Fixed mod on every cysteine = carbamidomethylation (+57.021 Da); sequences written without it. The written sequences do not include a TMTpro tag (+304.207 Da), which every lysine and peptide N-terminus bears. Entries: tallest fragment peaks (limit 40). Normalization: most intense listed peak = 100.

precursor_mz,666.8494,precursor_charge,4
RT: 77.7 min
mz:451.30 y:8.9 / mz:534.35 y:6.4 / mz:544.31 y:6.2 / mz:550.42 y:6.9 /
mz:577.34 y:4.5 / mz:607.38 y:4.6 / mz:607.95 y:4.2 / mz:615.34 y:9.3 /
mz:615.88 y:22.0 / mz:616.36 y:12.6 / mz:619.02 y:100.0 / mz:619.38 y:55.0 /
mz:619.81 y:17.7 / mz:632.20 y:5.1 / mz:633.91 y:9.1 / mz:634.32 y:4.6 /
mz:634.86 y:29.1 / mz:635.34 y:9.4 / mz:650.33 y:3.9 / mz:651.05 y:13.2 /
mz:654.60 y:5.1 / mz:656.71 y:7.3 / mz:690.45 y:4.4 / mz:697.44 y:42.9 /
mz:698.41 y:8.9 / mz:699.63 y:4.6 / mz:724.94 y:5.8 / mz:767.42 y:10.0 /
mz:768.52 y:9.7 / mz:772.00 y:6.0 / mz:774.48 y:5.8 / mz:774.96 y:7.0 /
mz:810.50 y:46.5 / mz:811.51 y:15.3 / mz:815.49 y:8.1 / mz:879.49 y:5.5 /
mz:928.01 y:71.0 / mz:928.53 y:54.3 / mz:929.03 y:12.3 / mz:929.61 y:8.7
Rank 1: AGTYLPQSYLIHEHM(ox)VITDR, fairly confident, 90%
Mods: oxidation on M15
Mass error: -0.6 ppm
Cleavages seen: 8 of 19
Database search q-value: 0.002
Neutral mass: 2663.368 Da
Residues the ladder does not order: A1-T3, P6-Q7, H12-R20
Fragment assignments: y9++ (577.34), y10++ (633.91), y11++ (690.45), y12++ (772.00), y13++ (815.49), y15++ (928.01), y15+++ (619.02), b3+ (534.35), b4+ (697.44), b5+ (810.50), b4+ iso1 (698.41), b5+ iso1 (811.51)

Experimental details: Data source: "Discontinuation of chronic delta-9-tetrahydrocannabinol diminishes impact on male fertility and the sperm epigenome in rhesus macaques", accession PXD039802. Source organism: Macaca mulatta. Experimental condition: run type: fraction series; material: seminal fluid; mixed conditions: pre-THC, moderate THC, heavy THC and post-discontinuation samples plus pooled reference. Cleavage enzyme: trypsin. MS used: Orbitrap Fusion. Fragment m/z values are accurate only to about 0.5.